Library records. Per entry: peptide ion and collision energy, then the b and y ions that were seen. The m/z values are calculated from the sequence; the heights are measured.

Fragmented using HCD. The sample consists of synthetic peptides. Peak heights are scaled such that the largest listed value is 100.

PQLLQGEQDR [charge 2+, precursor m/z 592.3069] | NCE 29
{175.119, 14} y1
{226.119, 100} b2
{290.146, 3} y2
{339.203, 59} b3
{366.667, 2} y6++
{418.204, 7} y3
{423.209, 1} y7++
{452.287, 18} b4
{479.751, 1} y8++
{543.781, 8} y9++
{547.247, 5} y4
{580.345, 9} b5
{604.269, 51} y5
{637.367, 1} b6
{732.327, 46} y6
{766.409, 1} b7
{845.411, 52} y7
{894.468, 1} b8
{958.495, 72} y8
{1009.495, 3} b9
{1086.554, 10} y9

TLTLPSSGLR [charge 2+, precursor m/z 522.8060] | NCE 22
{175.119, 2} y1
{215.139, 48} b2
{308.674, 10} y6++
{316.187, 22} b3
{365.216, 3} y7++
{415.740, 8} y8++
{429.271, 13} b4
{472.282, 4} y9++
{519.289, 2} y5
{616.341, 100} y6
{729.425, 16} y7
{830.473, 66} y8

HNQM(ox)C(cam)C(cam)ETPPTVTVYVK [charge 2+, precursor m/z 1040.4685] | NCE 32
{147.113, 23} y1
{246.181, 18} y2
{252.109, 39} b2
{380.168, 13} b3
{409.245, 43} y3
{609.361, 24} y5
{687.234, 13} b5
{976.307, 18} b7
{1003.582, 63} y9
{1077.355, 100} b8
{1104.630, 12} y10
{1553.734, 17} y13

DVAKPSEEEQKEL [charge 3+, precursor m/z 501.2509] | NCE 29
{132.102, 15} y1
{215.103, 49} b2
{259.153, 1} y4++
{261.145, 3} y2
{286.140, 4} b3
{364.185, 1} b7++
{389.239, 16} y3
{414.235, 2} b4
{428.706, 1} b8++
{517.298, 12} y4
{544.759, 49} y9++
{598.320, 3} b6
{608.806, 14} y10++
{621.304, 2} b11++
{644.325, 100} y11++
{646.341, 13} y5
{685.825, 11} b12++
{693.859, 1} y12++
{727.362, 10} b7
{775.383, 9} y6
{856.405, 6} b8
{904.426, 2} y7
{985.447, 2} b9
{991.458, 3} y8
{1088.511, 40} y9
{1113.506, 1} b10

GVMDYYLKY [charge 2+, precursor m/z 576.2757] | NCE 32
{157.097, 47} b2
{182.081, 24} y1
{288.138, 5} b3
{310.176, 100} y2
{375.197, 1} y5++
{403.165, 5} b4
{423.260, 32} y3
{498.231, 2} y7++
{566.228, 4} b5
{586.324, 23} y4
{729.291, 3} b6
{749.387, 35} y5
{842.375, 1} b7
{864.414, 49} y6
{995.454, 55} y7

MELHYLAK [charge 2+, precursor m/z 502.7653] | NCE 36
{147.113, 81} y1
{218.150, 79} y2
{261.090, 100} b2
{316.182, 41} y5++
{331.234, 40} y3
{337.652, 3} b5++
{372.724, 16} y6++
{374.174, 6} b3
{437.245, 4} y7++
{494.297, 86} y4
{511.233, 46} b4
{631.356, 66} y5
{674.297, 40} b5
{744.440, 41} y6
{787.381, 13} b6
{858.418, 3} b7
{873.483, 27} y7

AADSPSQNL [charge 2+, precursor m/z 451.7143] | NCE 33
{132.102, 83} y1
{143.081, 100} b2
{246.145, 36} y2
{258.108, 39} b3
{345.140, 46} b4
{442.193, 12} b5
{558.288, 36} y5